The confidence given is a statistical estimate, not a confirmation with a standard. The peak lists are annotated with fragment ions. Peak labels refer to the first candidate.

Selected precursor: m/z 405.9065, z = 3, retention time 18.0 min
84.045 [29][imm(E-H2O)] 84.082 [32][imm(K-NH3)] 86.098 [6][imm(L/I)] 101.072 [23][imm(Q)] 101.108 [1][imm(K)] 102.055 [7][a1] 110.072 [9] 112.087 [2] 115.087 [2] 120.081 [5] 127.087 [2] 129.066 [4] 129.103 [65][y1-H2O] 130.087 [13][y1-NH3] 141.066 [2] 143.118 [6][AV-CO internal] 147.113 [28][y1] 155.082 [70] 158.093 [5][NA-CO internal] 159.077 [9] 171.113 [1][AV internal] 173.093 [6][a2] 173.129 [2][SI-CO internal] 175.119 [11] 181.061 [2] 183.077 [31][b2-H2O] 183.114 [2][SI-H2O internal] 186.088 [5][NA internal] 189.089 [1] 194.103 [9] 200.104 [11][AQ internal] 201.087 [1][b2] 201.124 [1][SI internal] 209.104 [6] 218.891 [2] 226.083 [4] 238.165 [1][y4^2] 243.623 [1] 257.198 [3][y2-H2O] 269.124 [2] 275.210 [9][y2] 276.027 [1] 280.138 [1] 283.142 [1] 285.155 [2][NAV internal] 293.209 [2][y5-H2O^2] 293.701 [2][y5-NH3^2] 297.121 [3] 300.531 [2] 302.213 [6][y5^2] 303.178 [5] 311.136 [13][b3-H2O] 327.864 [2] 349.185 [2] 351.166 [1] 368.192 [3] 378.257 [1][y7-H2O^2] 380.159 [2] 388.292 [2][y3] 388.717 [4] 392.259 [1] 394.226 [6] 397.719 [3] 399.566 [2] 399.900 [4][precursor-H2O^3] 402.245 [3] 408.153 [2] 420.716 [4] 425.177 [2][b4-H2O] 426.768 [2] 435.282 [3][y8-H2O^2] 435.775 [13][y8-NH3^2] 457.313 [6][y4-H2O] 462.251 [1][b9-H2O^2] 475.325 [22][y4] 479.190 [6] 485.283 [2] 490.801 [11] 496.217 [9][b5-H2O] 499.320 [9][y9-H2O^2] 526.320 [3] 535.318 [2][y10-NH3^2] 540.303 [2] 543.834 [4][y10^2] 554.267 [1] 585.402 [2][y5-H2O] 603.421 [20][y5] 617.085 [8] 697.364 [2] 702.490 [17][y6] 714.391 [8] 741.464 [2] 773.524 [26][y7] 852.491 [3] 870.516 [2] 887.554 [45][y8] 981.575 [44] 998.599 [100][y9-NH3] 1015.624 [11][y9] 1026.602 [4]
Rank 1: EAQNAVKSIKK
Reliability: firm, 99%
Mods: none | Chemical formula: C52H94N16O17 | Error: -0.5 ppm | Cleavages seen: 10 of 10 | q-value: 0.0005 | Protein match: Cytoplasmic dynein 1 heavy chain 1 (DYNC1H1, Q14204) | Location: 3291-3301 | Species: Homo sapiens | Stretches of unproven order: none

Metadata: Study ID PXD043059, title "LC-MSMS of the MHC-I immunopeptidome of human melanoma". Origin (species): Homo sapiens. The sample: extract: MHC class I immunoprecipitated peptides. The peptides were analyzed without enzymatic digestion. Acquired on orbitrap.